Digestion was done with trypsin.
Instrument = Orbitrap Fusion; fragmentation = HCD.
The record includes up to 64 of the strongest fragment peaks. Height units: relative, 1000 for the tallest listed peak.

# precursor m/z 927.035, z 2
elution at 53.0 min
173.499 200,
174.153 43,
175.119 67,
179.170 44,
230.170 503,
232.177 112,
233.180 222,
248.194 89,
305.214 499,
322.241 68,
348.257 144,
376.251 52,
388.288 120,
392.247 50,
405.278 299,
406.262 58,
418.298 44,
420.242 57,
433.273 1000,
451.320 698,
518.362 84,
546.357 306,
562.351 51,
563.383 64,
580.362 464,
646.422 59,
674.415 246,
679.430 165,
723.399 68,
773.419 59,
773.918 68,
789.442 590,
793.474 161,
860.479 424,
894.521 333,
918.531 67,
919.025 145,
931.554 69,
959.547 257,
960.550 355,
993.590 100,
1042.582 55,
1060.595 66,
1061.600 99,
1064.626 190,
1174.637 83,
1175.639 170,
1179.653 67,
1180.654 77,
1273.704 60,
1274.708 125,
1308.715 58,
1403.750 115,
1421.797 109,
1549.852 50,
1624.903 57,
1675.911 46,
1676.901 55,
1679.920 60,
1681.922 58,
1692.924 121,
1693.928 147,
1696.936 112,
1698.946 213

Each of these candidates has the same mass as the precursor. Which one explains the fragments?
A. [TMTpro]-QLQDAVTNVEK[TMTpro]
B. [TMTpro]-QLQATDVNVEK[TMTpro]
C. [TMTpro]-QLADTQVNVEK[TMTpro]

Answer: A
Matches among the b and y ions: 17 for A, 11 for B and 9 for C.

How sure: almost certain
Peak labels:
* 451.320 = y1
* 580.362 = y2
* 679.430 = y3
* 793.474 = y4
* 894.521 = y5
* 993.590 = y6
* 1064.626 = y7
* 1179.653 = y8
* 433.273 = b1
* 546.357 = b2
* 674.415 = b3
* 789.442 = b4
* 860.479 = b5
* 959.547 = b6
* 1060.595 = b7
* 1174.637 = b8
* 1273.704 = b9
* 562.351 = y2-H2O
* 1042.582 = b7-H2O
* 405.278 = a1
* 518.362 = a2
* 646.422 = a3
* 931.554 = a6
* 305.214 = whole tag
* 1180.654 = y8 isotope